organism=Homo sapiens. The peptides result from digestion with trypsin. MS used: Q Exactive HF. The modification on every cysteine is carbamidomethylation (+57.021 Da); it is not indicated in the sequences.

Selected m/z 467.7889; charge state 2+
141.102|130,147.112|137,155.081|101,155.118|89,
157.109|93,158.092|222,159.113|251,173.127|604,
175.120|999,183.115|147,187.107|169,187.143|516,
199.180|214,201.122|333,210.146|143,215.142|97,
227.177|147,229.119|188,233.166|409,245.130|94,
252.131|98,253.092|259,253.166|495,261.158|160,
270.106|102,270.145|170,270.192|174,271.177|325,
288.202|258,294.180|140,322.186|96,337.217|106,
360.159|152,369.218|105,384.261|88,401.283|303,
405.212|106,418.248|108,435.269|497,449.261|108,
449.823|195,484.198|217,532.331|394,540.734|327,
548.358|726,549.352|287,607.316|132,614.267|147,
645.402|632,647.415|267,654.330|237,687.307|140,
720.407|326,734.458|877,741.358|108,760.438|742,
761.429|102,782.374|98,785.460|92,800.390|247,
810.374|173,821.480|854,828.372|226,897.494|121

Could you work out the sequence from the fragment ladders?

Given a precursor m/z of 467.7889 and a charge of 2+, the neutral mass equals 933.563 Da.

y ladder, starting at 19.018 for water plus a proton, read from the C-terminus:
y1 175.120: +156.102 = R
y2 288.202: +113.082 = L/I
y3 435.269: +147.067 = F
y4 548.358: +113.089 = L/I
y5 647.415: +99.057 = V
y6 734.458: +87.043 = S
y7 821.480: +87.022 = S
End of the y ladder to MH+: 113.09 = L/I

Sequence matched: LSSVIFIR (theoretical mass 933.565 Da). Note that the steps do not separate L from I.

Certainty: very high, 99%
Fragment ions:
  157.11 y1-18
  158.09 y1-17
  173.13 a2
  175.12 y1
  183.12 b2-18
  201.12 b2
  270.15 b3-18
  270.19 y2-18
  271.18 y2-17
  288.20 y2
  369.22 b4-18
  418.25 y3-17
  435.27 y3
  548.36 y4
  647.42 y5
  734.46 y6
  821.48 y7